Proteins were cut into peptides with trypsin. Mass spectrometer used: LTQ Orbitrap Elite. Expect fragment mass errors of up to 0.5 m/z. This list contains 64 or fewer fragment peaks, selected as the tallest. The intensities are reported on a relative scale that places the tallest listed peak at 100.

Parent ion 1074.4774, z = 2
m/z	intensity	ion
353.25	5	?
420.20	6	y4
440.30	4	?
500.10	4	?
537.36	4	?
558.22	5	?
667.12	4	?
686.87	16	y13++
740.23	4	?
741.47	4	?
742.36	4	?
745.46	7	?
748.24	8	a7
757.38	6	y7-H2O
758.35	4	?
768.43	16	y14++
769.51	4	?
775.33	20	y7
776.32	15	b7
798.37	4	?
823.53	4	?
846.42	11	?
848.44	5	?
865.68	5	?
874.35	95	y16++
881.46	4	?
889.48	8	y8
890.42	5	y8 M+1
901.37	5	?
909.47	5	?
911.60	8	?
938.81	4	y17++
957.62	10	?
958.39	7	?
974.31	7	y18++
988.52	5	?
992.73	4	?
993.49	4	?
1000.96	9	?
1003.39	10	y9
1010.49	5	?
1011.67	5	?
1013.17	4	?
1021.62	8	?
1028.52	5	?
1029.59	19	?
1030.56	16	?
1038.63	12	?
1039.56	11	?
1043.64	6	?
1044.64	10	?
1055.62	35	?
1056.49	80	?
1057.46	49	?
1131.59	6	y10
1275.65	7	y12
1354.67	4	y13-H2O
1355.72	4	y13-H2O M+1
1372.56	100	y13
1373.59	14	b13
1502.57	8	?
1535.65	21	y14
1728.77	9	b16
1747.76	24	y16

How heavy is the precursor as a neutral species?
From (m/z − 1.00728) × 2 we get 2146.940 Da.

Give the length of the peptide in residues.
20 residues.

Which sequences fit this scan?
SLAEPDYPGSQNNPEESGTR
Probability correct: 99%

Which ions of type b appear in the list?
b7, b13 and b16.

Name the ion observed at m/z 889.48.
The ion y8 gives the peak at m/z 889.48; it corresponds to the last 8 residues (NPEESGTR), charge 1+.

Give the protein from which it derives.
Transmembrane channel-like protein (TMC5, A0A8C0Q0G1), residues 68 to 87.

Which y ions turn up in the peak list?
y4, y7, y8, y9, y10, y12, y13, y14, y16, y17 and y18.